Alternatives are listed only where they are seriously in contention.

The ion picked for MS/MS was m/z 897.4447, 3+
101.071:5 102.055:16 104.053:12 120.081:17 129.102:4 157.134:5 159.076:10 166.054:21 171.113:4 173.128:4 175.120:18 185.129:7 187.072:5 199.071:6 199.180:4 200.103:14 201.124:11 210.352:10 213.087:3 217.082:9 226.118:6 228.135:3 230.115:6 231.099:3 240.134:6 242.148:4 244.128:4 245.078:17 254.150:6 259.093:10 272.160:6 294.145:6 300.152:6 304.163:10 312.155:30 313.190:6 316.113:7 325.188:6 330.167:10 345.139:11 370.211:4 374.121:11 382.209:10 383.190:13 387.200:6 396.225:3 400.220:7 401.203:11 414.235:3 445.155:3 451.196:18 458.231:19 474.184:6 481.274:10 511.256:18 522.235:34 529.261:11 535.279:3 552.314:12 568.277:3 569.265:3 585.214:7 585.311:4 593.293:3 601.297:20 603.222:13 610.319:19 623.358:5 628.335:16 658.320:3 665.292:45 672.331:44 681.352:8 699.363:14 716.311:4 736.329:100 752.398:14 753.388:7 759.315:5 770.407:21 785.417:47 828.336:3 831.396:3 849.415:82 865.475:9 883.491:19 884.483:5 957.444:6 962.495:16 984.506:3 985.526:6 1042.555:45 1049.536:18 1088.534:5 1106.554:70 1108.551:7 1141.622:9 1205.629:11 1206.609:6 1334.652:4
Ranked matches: {"ESIAQVAAISATDEEVGSLIAEAMER": "very likely, 90%"}
PTMs: none; Molecular formula: C112H188N30O44S; Mass error: +0.2 ppm; Intensity explained: 29%; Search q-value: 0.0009; Protein's organism: Bacillus subtilis; Precursor neutral mass: 2689.312 Da
Peak assignments:
imm. Q	101.071
a(1)	102.055
imm. M	104.053
y(1)	175.120
b(2)-18	199.071
b(2)	217.082
internal VGS-18	226.118
internal VAA	242.148
internal VGS	244.128
internal SIA-18	254.150
internal SIA	272.160
y(2)	304.163
b(3)-18	312.155
internal IAQ	313.190
b(3)	330.167
internal AQVA	370.211
internal DEE	374.121
b(4)-18	383.190
internal SIAQ	400.220
b(4)	401.203
y(8)-17^2+	458.231
b(5)-18	511.256
b(5)	529.261
b(6)-18	610.319
b(6)	628.335
b(7)-18	681.352
b(7)	699.363
b(8)-18	752.398
b(8)-17	753.388
b(8)	770.407
b(9)-18	865.475
b(9)	883.491

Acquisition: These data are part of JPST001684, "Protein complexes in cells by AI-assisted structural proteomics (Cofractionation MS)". Taxon: Bacillus subtilis subsp. subtilis str. 168. For digestion, trypsin was used. Instrument of acquisition: Q Exactive.